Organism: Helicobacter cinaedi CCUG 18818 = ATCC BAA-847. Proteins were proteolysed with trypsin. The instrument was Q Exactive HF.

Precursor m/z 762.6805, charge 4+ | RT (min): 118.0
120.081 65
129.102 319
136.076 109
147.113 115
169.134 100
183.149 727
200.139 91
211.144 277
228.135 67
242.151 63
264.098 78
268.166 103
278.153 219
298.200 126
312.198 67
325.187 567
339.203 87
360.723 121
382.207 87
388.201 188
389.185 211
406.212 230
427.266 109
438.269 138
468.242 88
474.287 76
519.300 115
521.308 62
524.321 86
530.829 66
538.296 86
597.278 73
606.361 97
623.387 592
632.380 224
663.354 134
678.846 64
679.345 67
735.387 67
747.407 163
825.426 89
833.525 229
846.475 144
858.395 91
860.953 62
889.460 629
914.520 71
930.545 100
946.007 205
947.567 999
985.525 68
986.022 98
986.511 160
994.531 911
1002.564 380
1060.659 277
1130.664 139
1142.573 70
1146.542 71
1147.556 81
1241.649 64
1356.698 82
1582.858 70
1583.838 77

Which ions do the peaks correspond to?
y1 147.113, y2 278.153, y3 406.212, y4 519.300, y5 632.380, y6 747.407, y7 846.475, y9 1002.564, y10 1130.664, y14^2 825.426, y15^2 860.953, y16^2 889.460, y17^2 946.007, y18^2 994.531, y18^3 663.354, b4 427.266, b5 524.321, b6 623.387, b6^2 312.198, b7^2 360.723, b8 833.525, b9 947.567, b9^2 474.287, b10 1060.659, b10^2 530.829, y1-H2O 129.102, y3-H2O 388.201, y3-NH3 389.185, y18-NH3^2 986.022, b6-NH3 606.361, b9-NH3 930.545, internal PI-CO 183.149, internal KA 200.139, internal PI 211.144, internal IN 228.135, internal IQ 242.151, internal PIG 268.166, internal PIN 325.187, internal PIGA 339.203, internal ANPV 382.207, internal PINI 438.269, internal PIGAE 468.242, internal PVPIN 521.308, imm F 120.081

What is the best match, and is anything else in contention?
LKANPVPINIPIGAEENFKGVVDLIQMK (confidence 99%)

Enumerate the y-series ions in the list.
y1, y2, y3, y4, y5, y6, y7, y9, y10, y14, y15, y16, y17 and y18.

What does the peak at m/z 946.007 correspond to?
The annotation at m/z 946.007 is y17^2, which stands for the last 17 residues (IGAEENFKGVVDLIQMK), charge 2+.

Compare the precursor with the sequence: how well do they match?
The calculated value is m/z 762.6795, and the resulting error is +1.3 ppm.